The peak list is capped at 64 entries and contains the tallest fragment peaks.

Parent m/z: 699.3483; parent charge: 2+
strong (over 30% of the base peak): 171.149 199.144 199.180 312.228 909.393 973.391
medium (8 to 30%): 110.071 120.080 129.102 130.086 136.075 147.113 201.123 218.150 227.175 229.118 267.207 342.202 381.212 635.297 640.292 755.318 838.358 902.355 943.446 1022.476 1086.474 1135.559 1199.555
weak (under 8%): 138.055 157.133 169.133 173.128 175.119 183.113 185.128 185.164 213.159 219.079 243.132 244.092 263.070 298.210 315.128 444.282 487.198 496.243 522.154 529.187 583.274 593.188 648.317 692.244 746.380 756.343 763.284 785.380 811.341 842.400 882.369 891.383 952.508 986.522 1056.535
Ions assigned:
ion	m/z
y1 +K	147.113
y2 +A	218.150
y3 +Y	381.212
y4 +D	496.243
y5 +S	583.274
y6 +G	640.292
y7 +D	755.318
y8 +M(ox)	902.355
y9 +A	973.391
y9^2	487.198
y10 +I	1086.474
y11 +L	1199.555
b2 +VV	199.144
b3 +L	312.228
y1-H2O	129.102
y1-NH3	130.086
y2-NH3	201.123
y8-CH4SO	838.358
y9-CH4SO	909.393
y10-CH4SO	1022.476
y11-CH4SO	1135.559
a2	171.149
internal IA-CO	157.133
internal IA	185.128
internal VL-CO	185.164
internal LI-CO	199.180
internal VL	213.159
internal AM(ox)	219.079
internal LI	227.175
internal M(ox)D	263.070
internal LIA	298.210
imm. Y	136.075
Call: VVLIAM(ox)DGSDYAK
Match confidence: 90%
Modified residues: oxidation on M6 | Molecular formula: C61H100N14O21S | Mass error: -6.3 ppm | Cleavages seen: 11 of 12 | Measured neutral mass: 1396.682 Da
Probable co-eluting peptide: DLLLTGHEDGTVK (2+, m/z 699.37): b2 229.118, b3 342.202, y6 648.317, y7 785.380, y8 842.400, y9 943.446, y10 1056.535

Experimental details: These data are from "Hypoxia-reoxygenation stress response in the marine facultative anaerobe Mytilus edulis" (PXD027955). Sample organism: Mytilus edulis. The sample: material: digestive gland mitochondria; extract: phosphoprotein enrichment; treatment: hypoxia-reoxygenation (10 min anoxia, 15 min reoxygenation). Proteins were digested with trypsin. Instrument for these spectra: Q Exactive.